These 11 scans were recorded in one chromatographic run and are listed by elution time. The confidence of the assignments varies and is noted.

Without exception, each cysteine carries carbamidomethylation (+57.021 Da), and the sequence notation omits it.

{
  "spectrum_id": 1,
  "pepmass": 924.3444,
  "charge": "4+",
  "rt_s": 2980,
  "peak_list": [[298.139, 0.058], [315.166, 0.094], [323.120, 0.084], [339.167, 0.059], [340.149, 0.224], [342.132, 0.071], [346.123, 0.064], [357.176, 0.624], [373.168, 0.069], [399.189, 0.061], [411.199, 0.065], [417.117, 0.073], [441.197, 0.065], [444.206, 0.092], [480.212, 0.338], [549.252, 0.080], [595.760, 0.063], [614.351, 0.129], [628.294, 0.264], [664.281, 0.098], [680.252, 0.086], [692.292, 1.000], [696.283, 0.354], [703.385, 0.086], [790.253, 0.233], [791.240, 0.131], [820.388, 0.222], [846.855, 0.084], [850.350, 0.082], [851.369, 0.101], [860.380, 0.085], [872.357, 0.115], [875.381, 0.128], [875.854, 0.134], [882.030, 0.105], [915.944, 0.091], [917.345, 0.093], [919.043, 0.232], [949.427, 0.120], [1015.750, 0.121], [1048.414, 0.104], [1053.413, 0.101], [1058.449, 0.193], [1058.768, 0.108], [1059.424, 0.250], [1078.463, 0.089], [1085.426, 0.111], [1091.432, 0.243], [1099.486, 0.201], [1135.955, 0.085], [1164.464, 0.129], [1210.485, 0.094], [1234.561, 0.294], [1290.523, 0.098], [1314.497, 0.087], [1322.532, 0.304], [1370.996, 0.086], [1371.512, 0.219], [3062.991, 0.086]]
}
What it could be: {"NLESEGKPEDEGS[Phospho]T[Phospho]EDEAKS[Phospho]DEEEKPDM[Oxidation]EGK": 0.80}
Fragment matches: y6 692.292, b3 357.176, y12-H3PO4++ 696.283, y4 480.212, y11 1322.532, y6-CH4SO 628.294, b3-NH3 340.149, y7 820.388, b10 1099.486, y8 949.427, y3-H2O 315.166, b4 444.206, y9 1078.463, y15-H3PO4++ 860.380, int(ESE) 346.123, b3-H2O 339.167

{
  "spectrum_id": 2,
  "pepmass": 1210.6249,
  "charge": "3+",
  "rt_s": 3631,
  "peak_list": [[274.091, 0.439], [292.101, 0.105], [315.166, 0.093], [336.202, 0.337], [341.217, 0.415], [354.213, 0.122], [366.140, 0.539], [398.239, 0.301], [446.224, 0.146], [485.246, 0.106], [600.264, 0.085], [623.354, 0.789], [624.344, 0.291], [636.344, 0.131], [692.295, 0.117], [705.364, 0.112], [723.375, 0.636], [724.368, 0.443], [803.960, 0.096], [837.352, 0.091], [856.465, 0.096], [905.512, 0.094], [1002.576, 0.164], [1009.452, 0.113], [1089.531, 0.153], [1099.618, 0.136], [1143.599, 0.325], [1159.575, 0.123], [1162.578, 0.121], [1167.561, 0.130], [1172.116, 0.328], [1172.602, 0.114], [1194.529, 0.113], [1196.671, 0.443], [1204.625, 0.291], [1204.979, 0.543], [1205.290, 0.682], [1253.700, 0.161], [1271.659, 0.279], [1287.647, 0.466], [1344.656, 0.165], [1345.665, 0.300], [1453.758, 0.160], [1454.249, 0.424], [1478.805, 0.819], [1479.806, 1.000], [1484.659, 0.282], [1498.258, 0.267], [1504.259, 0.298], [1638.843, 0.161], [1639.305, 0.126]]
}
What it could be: {"KPQGPQSPPGNAQGPPQQGGN[Deamidated]KPQGPPPPGKPQGPPK": 0.45, "KPQGPQSPPGNAQGPPQ[Deamidated]QGGNKPQGPPPPGKPQGPPK": 0.20, "KPQGPQSPPGNAQGPPQQ[Deamidated]GGNKPQGPPPPGKPQGPPK": 0.20}
The fragments leave the site open.
Source protein: Uncharacterized protein (LOC695018, A0A5F8A3D5); Residues: 46-82
Fragment matches for the first candidate: y15 M+1 1479.806, y15 1478.805, y6 623.354, b7 723.375, b13 1287.647, y12 1196.671, y30++ 1454.249, y3 341.217, b3-H2O 336.202, y24++ 1172.116, y23++ 1143.599, y4 398.239, b31++ 1504.259, prec-H2O+++ 1204.625, y26++ 1271.659, b14 1344.656, y10 1002.576, y34++ 1638.843, y13 1253.700, y11 1099.618, b6 636.344, b12 1159.575, b3 354.213, b7-H2O 705.364, y16++ 803.960, y9 905.512

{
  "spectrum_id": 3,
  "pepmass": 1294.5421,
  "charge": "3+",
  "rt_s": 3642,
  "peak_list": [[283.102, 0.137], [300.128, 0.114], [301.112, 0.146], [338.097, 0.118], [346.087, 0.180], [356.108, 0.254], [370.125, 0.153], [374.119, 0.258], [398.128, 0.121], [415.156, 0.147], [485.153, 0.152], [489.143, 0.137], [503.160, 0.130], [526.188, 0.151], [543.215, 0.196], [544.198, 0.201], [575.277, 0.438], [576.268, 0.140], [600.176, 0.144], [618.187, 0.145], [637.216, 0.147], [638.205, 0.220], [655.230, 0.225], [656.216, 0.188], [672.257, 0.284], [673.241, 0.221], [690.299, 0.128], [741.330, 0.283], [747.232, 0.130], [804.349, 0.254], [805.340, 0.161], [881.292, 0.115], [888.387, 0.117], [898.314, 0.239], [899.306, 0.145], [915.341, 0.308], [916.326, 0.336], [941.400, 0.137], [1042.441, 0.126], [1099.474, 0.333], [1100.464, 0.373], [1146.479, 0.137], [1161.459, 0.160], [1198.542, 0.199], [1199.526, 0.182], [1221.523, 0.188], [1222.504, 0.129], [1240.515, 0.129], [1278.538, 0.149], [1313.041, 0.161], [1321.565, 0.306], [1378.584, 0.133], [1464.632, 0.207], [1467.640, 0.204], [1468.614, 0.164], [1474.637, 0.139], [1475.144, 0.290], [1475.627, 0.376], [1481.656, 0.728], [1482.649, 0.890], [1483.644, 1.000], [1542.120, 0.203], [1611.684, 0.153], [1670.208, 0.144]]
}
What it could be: {"DQGNQEQ[Deamidated]DPNISNGEEEEEKEPGEVGTHNDNQEGK": 0.40, "DQGNQ[Deamidated]EQDPNISNGEEEEEKEPGEVGTHNDNQEGK": 0.25, "DQGNQEQDPNISNGEEEEEKEPGEVGTHNDNQEGK isolated at M+1": 0.05}
Fragment matches for the first candidate: y27++ 1483.644, y14 M+1 1482.649, y14 1481.656, y5 575.277, b8 916.326, y10 1099.474, y24++ 1321.565, y27-NH3++ 1475.144, b6 672.257, y14++ 741.330, int(EQ[Deamidated]D) 374.119, int(EQ[Deamidated]D-H2O) 356.108, y7 804.349, b8-H2O 898.314, b6-NH3 655.230, y14-NH3 1464.632, y11 1198.542, b5 543.215, y24-NH3++ 1313.041, b5-NH3 526.188, b4 415.156, b3 301.112, b8-NH3 899.306, y30++ 1670.208, y27-H2O++ 1474.637, y8 941.400, b3-H2O 283.102, b11 1240.515, b11-H2O 1222.504, y6 690.299, y9 1042.441, b4-NH3 398.128, int(QGN) 300.128

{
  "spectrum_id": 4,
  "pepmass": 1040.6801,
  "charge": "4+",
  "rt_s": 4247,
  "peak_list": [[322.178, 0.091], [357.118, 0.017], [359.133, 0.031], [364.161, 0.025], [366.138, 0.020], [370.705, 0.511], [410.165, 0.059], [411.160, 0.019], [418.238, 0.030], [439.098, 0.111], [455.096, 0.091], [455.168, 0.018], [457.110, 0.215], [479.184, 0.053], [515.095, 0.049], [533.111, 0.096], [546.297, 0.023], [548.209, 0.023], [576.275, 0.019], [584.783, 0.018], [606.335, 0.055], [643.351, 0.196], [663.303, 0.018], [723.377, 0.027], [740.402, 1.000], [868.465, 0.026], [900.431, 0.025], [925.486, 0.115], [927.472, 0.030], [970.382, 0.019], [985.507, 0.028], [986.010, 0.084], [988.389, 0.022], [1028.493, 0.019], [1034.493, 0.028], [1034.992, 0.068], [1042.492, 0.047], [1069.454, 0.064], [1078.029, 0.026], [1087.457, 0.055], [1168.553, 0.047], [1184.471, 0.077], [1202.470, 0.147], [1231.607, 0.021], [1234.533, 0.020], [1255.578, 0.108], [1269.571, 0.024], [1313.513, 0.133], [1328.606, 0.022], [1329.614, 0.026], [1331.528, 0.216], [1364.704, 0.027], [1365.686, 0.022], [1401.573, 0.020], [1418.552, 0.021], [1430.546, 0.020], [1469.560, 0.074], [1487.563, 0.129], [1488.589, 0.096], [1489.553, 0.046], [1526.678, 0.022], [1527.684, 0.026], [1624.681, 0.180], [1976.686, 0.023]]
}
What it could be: {"EEVDEDRDVDESS[Phospho]PQDS[Phospho]PPSRVS[Phospho]PVQDGQPPQTAAR": 0.70, "EEVDEDRDVDESS[Phospho]PQDS[Phospho]PPS[Phospho]RVSPVQDGQPPQTAAR": 0.15}
The fragments leave the site open.
Fragment matches for the first candidate: y7 740.402, y7++ 370.705, b11 1331.528, y6 643.351, b10 1202.470, b11-H2O 1313.513, b13-H3PO4 1487.563, y9 925.486, y6++ 322.178, b10-H2O 1184.471, y19++ M+1 1034.992, b9-H2O 1069.454, b9 1087.457, y11 1168.553, y4 418.238, y19-H3PO4++ 985.507, y19++ 1034.493, y7-NH3 723.377, y13 1364.704, y8 868.465, y5 546.297, b8 988.389, b12 1418.552, b8-H2O 970.382, y11-NH3++ 576.275, y11++ 584.783

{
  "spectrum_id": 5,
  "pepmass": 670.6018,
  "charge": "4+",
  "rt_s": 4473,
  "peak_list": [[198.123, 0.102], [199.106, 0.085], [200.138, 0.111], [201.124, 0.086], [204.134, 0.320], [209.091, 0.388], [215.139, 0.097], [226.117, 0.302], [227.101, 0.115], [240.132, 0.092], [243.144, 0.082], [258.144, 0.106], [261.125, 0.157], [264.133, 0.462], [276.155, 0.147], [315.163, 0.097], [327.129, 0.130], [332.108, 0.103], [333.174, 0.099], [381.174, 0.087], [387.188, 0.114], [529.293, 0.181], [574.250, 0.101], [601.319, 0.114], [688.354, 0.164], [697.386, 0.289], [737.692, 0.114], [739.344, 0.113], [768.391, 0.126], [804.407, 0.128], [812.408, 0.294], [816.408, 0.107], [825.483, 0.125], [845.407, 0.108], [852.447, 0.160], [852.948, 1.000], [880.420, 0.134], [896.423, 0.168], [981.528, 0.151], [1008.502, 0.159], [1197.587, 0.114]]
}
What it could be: {"NKDTDISAKPEGVREPDKPAPVEGK isolated at M+2": 0.90}
Fragment matches: y16++ 852.948, int(PE-H2O) 209.091, y2 204.134, b2-NH3 226.117, y23+++ 812.408, y7 697.386, y5 529.293, y8 825.483, int(PE) 227.101, int(DISA) 387.188, int(AK) 200.138, b8 845.407, int(DTD) 332.108, b5 574.250, y3 333.174, y3-H2O 315.163, int(IS) 201.124, int(PE-CO) 199.106, b2 243.144

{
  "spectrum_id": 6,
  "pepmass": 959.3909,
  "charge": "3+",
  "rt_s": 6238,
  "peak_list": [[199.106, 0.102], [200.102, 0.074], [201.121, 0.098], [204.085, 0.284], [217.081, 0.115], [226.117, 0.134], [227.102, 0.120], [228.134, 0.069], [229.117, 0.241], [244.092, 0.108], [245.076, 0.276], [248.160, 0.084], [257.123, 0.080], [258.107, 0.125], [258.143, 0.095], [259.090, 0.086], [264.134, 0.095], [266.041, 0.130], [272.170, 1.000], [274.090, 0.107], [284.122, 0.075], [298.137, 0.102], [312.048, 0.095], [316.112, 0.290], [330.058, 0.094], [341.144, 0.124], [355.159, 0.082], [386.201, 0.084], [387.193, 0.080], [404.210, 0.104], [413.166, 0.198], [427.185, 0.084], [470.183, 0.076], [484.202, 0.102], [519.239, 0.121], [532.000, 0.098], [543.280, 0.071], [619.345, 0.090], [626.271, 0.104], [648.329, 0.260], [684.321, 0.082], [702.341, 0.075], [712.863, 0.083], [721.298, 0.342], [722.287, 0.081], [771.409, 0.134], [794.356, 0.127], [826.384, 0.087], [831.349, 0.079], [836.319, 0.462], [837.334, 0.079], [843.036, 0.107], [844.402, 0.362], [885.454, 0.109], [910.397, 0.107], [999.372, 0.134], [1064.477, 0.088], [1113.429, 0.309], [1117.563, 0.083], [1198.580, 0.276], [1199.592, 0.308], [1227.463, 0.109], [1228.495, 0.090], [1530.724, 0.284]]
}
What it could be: {"VEMMSEAALN[Deamidated]GNGDDLNNYDSDDQEK isolated at M+1": 0.40, "VEMMSEAALNGN[Deamidated]GDDLNNYDSDDQEK isolated at M+1": 0.35, "VEMMSEAALNGNGDDLNNYDSDDQEK isolated at M+2": 0.10}
A deamidated peptide is hard to tell from a heavier isotope of the unmodified one.
Fragment matches for the first candidate: y7 836.319, y6 721.298, y9 1113.429, b2 229.117, y8 999.372, y4 519.239, y10 1227.463, y3 404.210, a2 201.121, y2-H2O 258.143, y3-H2O 386.201, y3-NH3 387.193, b8-H2O 831.349

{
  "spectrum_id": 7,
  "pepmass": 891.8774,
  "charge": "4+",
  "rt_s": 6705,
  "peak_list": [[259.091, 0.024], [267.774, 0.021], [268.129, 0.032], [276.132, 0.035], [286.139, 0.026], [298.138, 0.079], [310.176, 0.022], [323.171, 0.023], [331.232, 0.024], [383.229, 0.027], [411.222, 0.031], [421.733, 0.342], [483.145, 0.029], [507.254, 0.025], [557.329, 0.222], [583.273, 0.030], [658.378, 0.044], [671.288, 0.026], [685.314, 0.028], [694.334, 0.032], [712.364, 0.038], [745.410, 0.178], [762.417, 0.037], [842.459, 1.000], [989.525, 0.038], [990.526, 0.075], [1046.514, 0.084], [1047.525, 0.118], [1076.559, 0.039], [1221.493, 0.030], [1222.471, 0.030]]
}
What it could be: {"GFADS[Phospho]LEQTNHEKDSESSNDDTSFPSTPEAIK isolated at M+1": 0.15, "GFADSLEQTNHEKDSES[Phospho]SNDDTSFPSTPEAIK isolated at M+1": 0.15, "GFADSLEQTNHEKDS[Phospho]ESSNDDTSFPSTPEAIK isolated at M+1": 0.15, "GFADSLEQTNHEKDSESS[Phospho]NDDTSFPSTPEAIK isolated at M+1": 0.15}
The fragments leave the site open.
Fragment matches for the first candidate: y8 842.459, y8++ 421.733, y5 557.329, y7 745.410, int(PEA) 298.138, y9 M+1 990.526, y6 658.378, y10 1076.559, y9 989.525, b3 276.132, int(PST-H2O) 268.129, int(PEAI) 411.222, int(PSTPEA) 583.273, int(PST) 286.139, y3 331.232

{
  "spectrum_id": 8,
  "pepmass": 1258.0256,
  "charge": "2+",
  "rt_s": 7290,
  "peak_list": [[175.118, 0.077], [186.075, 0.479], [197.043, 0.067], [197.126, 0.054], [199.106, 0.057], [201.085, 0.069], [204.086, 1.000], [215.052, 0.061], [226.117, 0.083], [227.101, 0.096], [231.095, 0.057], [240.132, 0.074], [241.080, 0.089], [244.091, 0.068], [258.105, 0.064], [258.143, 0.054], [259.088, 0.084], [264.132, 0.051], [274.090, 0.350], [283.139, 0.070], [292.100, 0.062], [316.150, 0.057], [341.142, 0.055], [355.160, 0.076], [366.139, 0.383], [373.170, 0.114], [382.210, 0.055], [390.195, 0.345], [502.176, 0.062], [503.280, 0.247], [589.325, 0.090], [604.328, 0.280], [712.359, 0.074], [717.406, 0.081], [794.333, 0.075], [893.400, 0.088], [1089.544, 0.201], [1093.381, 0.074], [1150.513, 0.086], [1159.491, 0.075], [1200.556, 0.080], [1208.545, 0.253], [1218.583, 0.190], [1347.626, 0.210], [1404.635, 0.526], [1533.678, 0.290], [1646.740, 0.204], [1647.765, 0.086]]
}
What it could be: {"DNM[Oxidation]DDNFLEGEEENELTLNEK isolated at M+1": 0.60, "DN[Deamidated]M[Oxidation]DDNFLEGEEENELTLNEK": 0.15, "DNM[Oxidation]DDN[Deamidated]FLEGEEENELTLNEK": 0.15}
A deamidated peptide is hard to tell from a heavier isotope of the unmodified one.
Fragment matches for the first candidate: y12 1404.635, y3 390.195, y13 1533.678, y5 604.328, y4 503.280, y11 1347.626, y14 1646.740, y9 1089.544, y10 1218.583, y3-NH3 373.170, y6 717.406, y10-H2O 1200.556, b9-NH3 1093.381, int(EEEN) 502.176, y2-H2O 258.143

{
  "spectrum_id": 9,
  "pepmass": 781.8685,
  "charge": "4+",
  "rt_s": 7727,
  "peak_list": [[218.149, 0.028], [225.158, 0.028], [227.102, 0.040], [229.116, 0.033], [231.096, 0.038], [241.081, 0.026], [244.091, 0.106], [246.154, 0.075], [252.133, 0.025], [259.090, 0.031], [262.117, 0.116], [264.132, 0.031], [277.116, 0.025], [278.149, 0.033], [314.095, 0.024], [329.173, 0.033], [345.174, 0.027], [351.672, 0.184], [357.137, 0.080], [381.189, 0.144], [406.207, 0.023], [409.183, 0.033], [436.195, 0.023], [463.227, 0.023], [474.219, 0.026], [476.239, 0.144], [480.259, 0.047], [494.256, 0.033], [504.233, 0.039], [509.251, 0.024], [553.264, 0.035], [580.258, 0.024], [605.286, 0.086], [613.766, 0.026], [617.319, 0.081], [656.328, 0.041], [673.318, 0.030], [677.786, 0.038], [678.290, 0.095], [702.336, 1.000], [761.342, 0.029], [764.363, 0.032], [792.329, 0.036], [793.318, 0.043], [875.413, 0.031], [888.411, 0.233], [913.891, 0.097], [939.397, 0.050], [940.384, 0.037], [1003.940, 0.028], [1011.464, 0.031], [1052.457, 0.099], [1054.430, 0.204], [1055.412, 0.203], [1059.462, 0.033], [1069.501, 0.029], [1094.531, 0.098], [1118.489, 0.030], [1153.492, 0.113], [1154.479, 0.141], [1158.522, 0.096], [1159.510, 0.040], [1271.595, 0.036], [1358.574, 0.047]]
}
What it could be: {"SEKEAQS[Phospho]PSPPHPVSMGPPTLWPETEAR isolated at M+2": 0.40, "SEKEAQSPS[Phospho]PPHPVSMGPPTLWPETEAR isolated at M+2": 0.40, "SEKEAQSPSPPHPVS[Phospho]MGPPTLWPETEAR isolated at M+2": 0.10}
The fragments leave the site open.
Source protein: Microtubule-associated protein 1A (MAP1A, H9Z8Z8); Residues: 2077-2104
Fragment matches for the first candidate: y6 702.336, y7 888.411, y6++ 351.672, y4 476.239, b20-H2O++ 1052.457, b17++ 913.891, b12++ 678.290, y5 605.286, y2 246.154, int(PE) 227.102, int(ET) 231.096, y16-H2O++ 875.413, b6 673.318, b3 345.174, b4 474.219, int(GPP) 252.133, y7-NH3++ 436.195

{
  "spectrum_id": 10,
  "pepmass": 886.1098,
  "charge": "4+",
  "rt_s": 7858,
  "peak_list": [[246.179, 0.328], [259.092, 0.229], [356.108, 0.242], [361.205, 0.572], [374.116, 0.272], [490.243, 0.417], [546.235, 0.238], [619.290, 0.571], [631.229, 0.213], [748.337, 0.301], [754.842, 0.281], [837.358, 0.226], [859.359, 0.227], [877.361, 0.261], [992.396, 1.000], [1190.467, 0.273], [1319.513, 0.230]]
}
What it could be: {"CGSGPVHIS[Phospho]GQHLVAVEEDAES[Phospho]EDEEEEDVK isolated at M+1": 0.40, "CGS[Phospho]GPVHISGQHLVAVEEDAES[Phospho]EDEEEEDVK isolated at M+1": 0.35, "CGS[Phospho]GPVHIS[Phospho]GQHLVAVEEDAESEDEEEEDVK isolated at M+1": 0.15}
The fragments leave the site open.
Fragment matches for the first candidate: y8 992.396, y3 361.205, y5 619.290, y4 490.243, y2 246.179, y6 748.337, y10-H3PO4 1190.467, int(EED) 374.116, y7 877.361, int(EED-H2O) 356.108, y11-H3PO4 1319.513, int(EE) 259.092, y7-H2O 859.359

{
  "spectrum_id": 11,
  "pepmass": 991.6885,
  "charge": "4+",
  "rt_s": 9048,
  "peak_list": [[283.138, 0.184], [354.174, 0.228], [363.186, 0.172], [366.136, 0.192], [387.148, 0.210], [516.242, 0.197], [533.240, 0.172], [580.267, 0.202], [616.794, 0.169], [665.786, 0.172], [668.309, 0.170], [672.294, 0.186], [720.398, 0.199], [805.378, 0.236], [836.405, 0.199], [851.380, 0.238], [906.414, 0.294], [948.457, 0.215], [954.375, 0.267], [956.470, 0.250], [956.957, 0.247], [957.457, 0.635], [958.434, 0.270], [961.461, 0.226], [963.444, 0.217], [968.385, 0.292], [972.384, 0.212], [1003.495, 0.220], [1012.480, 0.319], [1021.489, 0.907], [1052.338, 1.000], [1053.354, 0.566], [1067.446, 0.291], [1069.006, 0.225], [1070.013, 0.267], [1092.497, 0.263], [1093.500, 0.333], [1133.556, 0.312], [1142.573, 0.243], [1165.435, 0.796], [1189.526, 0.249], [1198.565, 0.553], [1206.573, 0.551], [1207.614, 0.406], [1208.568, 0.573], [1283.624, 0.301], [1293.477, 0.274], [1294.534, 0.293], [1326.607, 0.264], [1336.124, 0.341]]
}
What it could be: {"VPGQGS[Phospho]SEDDLQEEEQIEQAIKEHLNQGSSQETDK isolated at M+1": 0.25, "VPGQGSS[Phospho]EDDLQEEEQIEQAIKEHLNQGSSQETDK isolated at M+1": 0.25}
The fragments leave the site open.
Fragment matches for the first candidate: b10 1052.338, y18++ 1021.489, b11 1165.435, y17++ M+1 957.457, y11 1206.573, y18-H2O++ 1012.480, y20-NH3++ 1133.556, b11-H3PO4 1067.446, b12 1293.477, b10-H3PO4 954.375, y12-NH3 1326.607, y11-NH3 1189.526, y17++ 956.957, y8 851.380, y17-NH3++ 948.457, int(QEE) 387.148, int(PGQ) 283.138, y3 363.186

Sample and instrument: Organisms in this study: Macaca mulatta and Rattus norvegicus. The proteins underwent trypsin digestion. Analysis was carried out on Q Exactive.